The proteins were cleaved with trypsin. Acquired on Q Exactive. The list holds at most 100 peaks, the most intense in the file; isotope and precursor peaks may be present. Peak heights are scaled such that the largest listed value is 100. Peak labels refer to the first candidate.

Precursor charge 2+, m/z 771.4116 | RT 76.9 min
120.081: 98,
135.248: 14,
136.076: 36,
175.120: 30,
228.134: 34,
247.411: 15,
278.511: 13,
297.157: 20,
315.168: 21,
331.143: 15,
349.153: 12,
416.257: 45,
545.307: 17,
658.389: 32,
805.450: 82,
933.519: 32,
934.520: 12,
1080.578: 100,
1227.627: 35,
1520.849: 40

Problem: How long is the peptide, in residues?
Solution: Peptide length = 13 residues.

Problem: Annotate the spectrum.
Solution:
175.12  y1
416.26  y4
545.31  y5
658.39  y6
805.45  y7
933.52  y8
1080.58  y9
228.13  b2
315.17  b3
297.16  b3-H2O
331.14  int. NSF-H2O
349.15  int. NSF
120.08  F immonium
934.52  y8 isotope

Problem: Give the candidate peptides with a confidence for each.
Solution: INSFFQFLEGIAR (confidence 99%)

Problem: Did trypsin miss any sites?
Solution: None were missed.